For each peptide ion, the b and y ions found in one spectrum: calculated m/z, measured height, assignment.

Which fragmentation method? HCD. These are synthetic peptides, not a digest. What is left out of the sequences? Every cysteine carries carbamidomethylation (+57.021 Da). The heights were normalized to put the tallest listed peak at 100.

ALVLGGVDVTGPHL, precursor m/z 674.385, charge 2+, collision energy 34
[
"132.102","1" "y1"
"185.128","99" "b2"
"269.161","10" "y2"
"284.197","63" "b3"
"366.214","23" "y3"
"397.281","3" "b4"
"423.235","30" "y4"
"454.302","1" "b5"
"511.324","2" "b6"
"524.283","27" "y5"
"532.790","3" "y11^2+"
"623.351","16" "y6"
"738.378","22" "y7"
"837.446","7" "y8"
"894.468","24" "y9"
"951.489","100" "y10"
"1064.573","54" "y11"
"1079.609","1" "b12"
"1163.642","9" "y12"
]

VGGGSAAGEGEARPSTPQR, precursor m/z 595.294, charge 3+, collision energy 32
[
"157.097","11" "b2"
"175.119","3" "y1"
"214.119","3" "b3"
"271.140","2" "b4"
"358.172","1" "b5"
"400.230","1" "y3"
"421.236","1" "y7^2+"
"429.209","2" "b6"
"456.754","8" "y8^2+"
"500.246","1" "b7"
"549.786","13" "y10^2+"
"614.307","5" "y11^2+"
"642.818","49" "y12^2+"
"678.337","54" "y13^2+"
"685.363","4" "y6"
"713.855","37" "y14^2+"
"757.371","18" "y15^2+"
"785.882","14" "y16^2+"
"805.382","2" "b18^2+"
"814.393","43" "y17^2+"
"842.904","100" "y18^2+"
"943.412","1" "b12"
]

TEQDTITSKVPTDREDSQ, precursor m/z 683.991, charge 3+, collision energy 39
[
"147.076","7" "y1"
"231.098","25" "b2"
"234.108","3" "y2"
"359.156","4" "b3"
"474.207","7" "y8^2+"
"575.231","4" "b5"
"631.305","1" "y11^2+"
"634.279","19" "y5"
"681.828","1" "y12^2+"
"688.315","1" "b6"
"738.370","1" "y13^2+"
"749.306","5" "y6"
"789.362","1" "b7"
"850.354","11" "y7"
"947.406","100" "y8"
"1046.475","20" "y9"
"1174.570","5" "y10"
"1261.602","8" "y11"
"1362.650","11" "y12"
"1475.734","1" "y13"
"1576.781","1" "y14"
]